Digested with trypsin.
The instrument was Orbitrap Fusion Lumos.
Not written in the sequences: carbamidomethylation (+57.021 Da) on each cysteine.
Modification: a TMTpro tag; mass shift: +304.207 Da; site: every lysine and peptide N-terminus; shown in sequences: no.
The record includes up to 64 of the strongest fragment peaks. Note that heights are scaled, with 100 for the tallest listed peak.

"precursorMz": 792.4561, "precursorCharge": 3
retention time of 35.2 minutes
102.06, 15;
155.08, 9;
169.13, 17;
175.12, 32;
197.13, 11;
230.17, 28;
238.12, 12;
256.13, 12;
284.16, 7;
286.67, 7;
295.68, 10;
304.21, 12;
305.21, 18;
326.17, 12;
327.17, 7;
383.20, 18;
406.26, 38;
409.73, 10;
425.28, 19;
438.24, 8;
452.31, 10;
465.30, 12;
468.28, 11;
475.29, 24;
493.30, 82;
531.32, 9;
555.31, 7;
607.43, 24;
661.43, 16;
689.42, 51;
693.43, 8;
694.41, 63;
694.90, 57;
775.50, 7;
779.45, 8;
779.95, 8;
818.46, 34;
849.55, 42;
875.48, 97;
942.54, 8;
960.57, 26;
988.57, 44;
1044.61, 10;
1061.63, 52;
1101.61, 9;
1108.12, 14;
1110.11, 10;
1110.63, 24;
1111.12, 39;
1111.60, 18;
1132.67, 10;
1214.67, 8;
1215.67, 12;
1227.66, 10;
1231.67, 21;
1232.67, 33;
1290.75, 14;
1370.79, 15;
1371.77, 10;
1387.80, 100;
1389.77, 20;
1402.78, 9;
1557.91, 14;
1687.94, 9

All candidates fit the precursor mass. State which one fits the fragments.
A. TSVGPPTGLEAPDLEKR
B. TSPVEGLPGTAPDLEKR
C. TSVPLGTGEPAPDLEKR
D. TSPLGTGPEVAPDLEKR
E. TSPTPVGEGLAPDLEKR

B.

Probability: 0.99
Annotated peaks: y1 +R = 175.12, y2 +K = 607.43, y2^2 = 304.21, y4 +LE = 849.55, y4^2 = 425.28, y6 +PD = 1061.63, y6^2 = 531.32, y7 +A = 1132.67, y9 +GT = 1290.75, y10 +P = 1387.80, y10^2 = 694.41, y12 +GL = 1557.91, y12^2 = 779.45, b1 +T = 406.26, b2 +S = 493.30, b4 +PV = 689.42, b5 +E = 818.46, b6 +G = 875.48, b7 +L = 988.57, y6-NH3 = 1044.61, b2-H2O = 475.29, a2 = 465.30, a4 = 661.43, a7 = 960.57, internal-PG = 155.08, internal-PV-CO = 169.13, internal-PV = 197.13, internal-PGT-H2O = 238.12, internal-PGT = 256.13, internal-SPV = 284.16, internal-PVE = 326.17, internal-PGTA = 327.17, internal-PVEG = 383.20, immonium E = 102.06, cleaved tag = 305.21, y12^2 iso1 = 779.95